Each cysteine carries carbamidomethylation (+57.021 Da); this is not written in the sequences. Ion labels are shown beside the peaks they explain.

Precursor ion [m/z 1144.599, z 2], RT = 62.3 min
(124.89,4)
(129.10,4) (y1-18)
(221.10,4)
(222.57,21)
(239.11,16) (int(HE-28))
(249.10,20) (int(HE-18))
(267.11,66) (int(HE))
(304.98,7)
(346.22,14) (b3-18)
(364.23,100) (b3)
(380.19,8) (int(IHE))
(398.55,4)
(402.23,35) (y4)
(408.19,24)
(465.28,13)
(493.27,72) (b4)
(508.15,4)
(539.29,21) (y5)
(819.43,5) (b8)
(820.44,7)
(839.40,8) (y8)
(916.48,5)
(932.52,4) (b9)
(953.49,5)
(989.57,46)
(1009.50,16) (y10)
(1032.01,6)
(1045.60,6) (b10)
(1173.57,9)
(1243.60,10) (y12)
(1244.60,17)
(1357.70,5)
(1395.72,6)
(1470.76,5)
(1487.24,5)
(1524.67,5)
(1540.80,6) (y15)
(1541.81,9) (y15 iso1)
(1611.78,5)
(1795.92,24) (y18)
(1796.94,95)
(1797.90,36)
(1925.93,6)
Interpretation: LIHEPSAALLAYGIGQDHPTGK - 0.90
Mods: none; Molecular formula: C103H162N28O31; Theoretical neutral mass: 2287.1961 Da; Bond coverage: 10 of 21; From protein: Heat shock 70 kDa protein 14 (Hspa14, Q99M31); Location: 169-190; Organism: Mus musculus; Neutral mass: 2287.183 Da; Residues whose order the peaks leave open: L1-H3, P5-A7, A11-Y12, G13-I14, G15-D17, P19-K22

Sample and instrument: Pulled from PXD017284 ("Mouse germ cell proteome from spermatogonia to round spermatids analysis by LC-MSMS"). The sample is from Mus musculus. Sample conditions: material: male germ cells; fraction: fraction 4. Protein cleavage by trypsin. Instrument and fragmentation method: Q Exactive HF, HCD.